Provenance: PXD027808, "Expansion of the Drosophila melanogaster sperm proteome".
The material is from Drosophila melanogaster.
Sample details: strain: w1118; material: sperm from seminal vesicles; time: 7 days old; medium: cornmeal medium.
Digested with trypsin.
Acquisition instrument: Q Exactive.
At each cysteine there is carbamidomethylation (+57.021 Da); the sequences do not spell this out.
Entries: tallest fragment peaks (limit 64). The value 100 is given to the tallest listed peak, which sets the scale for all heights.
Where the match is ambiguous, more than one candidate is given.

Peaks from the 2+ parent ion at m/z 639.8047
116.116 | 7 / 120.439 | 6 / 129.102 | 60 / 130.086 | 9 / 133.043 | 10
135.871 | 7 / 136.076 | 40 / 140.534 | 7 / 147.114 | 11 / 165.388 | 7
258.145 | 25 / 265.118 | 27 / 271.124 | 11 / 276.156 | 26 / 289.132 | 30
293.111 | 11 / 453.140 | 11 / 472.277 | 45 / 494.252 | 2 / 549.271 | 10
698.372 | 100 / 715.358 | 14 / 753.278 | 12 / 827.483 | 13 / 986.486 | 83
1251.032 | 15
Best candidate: YECKPEPVEK
Chance of being right: 0.99
Competing matches: none
Mods: only the fixed ones; Precursor error: -1.0 ppm; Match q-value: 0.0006
Matched peaks: y1 (147.114), y2 (276.156), y4 (472.277), y6 (698.372), y8 (986.486), b2 (293.111), b3 (453.140), y1-H2O (129.102), y1-NH3 (130.086), y2-H2O (258.145), y9-H2O++ (549.271), a2 (265.118), CK internal (289.132), imm C(cam) (133.043), imm Y (136.076)